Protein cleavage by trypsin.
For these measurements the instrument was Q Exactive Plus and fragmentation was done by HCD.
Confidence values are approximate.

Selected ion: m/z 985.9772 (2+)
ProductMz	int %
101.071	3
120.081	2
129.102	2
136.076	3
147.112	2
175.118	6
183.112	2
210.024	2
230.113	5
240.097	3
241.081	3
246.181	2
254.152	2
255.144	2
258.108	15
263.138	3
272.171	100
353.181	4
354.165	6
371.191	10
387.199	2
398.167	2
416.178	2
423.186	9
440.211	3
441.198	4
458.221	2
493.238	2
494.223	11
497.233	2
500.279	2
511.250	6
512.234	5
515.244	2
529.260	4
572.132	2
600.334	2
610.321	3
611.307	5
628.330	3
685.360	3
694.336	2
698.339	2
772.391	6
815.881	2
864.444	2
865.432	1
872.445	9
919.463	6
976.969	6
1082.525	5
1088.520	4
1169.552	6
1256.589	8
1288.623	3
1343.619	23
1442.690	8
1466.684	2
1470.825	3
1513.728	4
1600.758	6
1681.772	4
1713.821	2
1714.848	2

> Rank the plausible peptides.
{"QELSAVSSSYFSGQLDPR": "99%"}

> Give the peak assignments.
a1 101.071
F immonium 120.081
Y immonium 136.076
y1 175.118
a2 230.113
b2-H2O 240.097
b2-NH3 241.081
y2-NH3 255.144
b2 258.108
y2 272.171
b3-H2O 353.181
b3-NH3 354.165
b3 371.191
y3 387.199
internal SYF 398.167
b4-H2O 440.211
b4-NH3 441.198
b4 458.221
y4 500.279
b5-H2O 511.250
b5-NH3 512.234
b5 529.260
a6 600.334
b6-H2O 610.321
b6-NH3 611.307
b6 628.330
y6 685.360
b7-NH3 698.339
y7 772.391
y8 919.463
p-H2O^2 976.969
y9 1082.525
y10 1169.552
y11 1256.589
b13 1343.619
y13 1442.690
y14 1513.728
y15 1600.758
b16-H2O 1681.772
y16 1713.821

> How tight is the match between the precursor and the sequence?
Expected m/z 985.9763; deviation +0.9 ppm.